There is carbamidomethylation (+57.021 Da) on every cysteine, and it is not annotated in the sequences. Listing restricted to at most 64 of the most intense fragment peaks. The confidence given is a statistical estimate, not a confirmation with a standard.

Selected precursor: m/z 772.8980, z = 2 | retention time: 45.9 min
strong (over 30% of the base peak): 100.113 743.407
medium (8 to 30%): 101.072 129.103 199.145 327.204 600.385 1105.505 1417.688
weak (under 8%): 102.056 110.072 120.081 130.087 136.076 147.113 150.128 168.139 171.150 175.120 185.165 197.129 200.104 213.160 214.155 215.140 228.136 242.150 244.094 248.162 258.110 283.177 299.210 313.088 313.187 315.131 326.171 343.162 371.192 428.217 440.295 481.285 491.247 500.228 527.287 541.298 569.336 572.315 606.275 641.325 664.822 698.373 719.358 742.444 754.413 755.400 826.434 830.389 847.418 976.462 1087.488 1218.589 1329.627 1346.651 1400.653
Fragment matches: -
Peptide candidates: no reliable match

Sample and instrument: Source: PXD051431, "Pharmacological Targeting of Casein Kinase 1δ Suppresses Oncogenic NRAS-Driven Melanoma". The sample was sourced from Homo sapiens. Sample details: strain: SK-MEL-103; material: cells; treatment: bait: FLAG-S-NRAS Q61R; extract: tandem affinity purification (anti-FLAG then S-protein). Proteins were subjected to digestion with trypsin. Instrument: Q Exactive, HCD.